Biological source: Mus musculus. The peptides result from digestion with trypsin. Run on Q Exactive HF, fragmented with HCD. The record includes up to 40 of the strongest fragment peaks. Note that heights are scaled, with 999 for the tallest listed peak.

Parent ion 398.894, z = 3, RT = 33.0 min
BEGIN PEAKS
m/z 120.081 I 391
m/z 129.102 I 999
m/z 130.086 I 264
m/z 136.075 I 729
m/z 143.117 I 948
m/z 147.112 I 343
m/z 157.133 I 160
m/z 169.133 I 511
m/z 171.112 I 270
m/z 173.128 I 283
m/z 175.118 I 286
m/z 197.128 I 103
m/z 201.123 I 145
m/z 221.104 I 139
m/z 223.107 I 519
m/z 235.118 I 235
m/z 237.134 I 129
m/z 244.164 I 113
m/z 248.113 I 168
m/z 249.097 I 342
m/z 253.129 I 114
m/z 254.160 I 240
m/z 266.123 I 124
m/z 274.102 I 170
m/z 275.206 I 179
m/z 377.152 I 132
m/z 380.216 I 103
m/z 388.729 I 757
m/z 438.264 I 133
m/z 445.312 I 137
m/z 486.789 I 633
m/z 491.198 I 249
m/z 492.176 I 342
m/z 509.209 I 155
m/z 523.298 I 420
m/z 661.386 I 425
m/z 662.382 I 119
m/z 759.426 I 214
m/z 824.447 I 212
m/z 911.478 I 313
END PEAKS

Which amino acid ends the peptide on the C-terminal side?
The residue is lysine (K).

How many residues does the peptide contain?
Length: 11 residues.

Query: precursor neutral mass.
1193.660 Da. Working: subtract the proton mass 1.00728 from the m/z, then multiply by 3.

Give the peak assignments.
y1-H2O 129.102, y1-NH3 130.086, imm(Y) 136.075, a2 143.117, y1 147.112, b2 171.112, int(SEG) 274.102, y2 275.206, y4 445.312, y6 661.386, y7 824.447, y8 911.478

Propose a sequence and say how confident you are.
AVLSYSEGLKK - 99%